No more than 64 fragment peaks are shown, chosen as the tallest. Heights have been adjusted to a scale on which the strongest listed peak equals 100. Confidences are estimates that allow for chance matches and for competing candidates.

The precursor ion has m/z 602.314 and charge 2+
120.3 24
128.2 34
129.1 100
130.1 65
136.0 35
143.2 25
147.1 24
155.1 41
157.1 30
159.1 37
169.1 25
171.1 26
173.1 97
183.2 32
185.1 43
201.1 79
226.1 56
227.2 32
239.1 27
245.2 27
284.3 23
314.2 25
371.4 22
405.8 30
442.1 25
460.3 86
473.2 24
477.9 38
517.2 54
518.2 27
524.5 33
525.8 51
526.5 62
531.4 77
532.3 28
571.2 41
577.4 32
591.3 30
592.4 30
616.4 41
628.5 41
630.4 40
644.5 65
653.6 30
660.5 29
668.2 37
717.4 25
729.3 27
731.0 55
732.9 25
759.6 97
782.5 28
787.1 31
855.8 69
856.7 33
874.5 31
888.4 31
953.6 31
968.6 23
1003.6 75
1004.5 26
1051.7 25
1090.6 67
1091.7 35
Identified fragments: [(460.3, "y4"), (531.4, "y5 +A"), (644.5, "y6 +L"), (759.6, "y7 +D"), (888.4, "y8 +E"), (1003.6, "y9 +D"), (1090.6, "y10 +S"), (201.1, "b2 +LS"), (157.1, "y1-H2O"), (371.4, "y7-H2O(2+)"), (183.2, "b2-H2O"), (532.3, "y5 13C"), (1004.5, "y9 13C"), (1091.7, "y10 13C")]
Peptide call: LSDEDLATLAR, 99%
Modified residues: none
Elemental formula: C50H86N14O20
Intensity explained: 29%
Bonds covered: 7 of 10
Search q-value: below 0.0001

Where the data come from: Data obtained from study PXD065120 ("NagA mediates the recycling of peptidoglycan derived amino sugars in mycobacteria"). The biological material was derived from Mycolicibacterium smegmatis. Sample details: material: whole cells; medium: Middlebrook 7H9; time: mid-exponential phase (OD600 0.8); genotype: wild type. The protein sample was treated with trypsin for digestion. Mass spectrometer: Orbitrap Fusion. Fragment masses are of low resolution, good to about 0.5 m/z.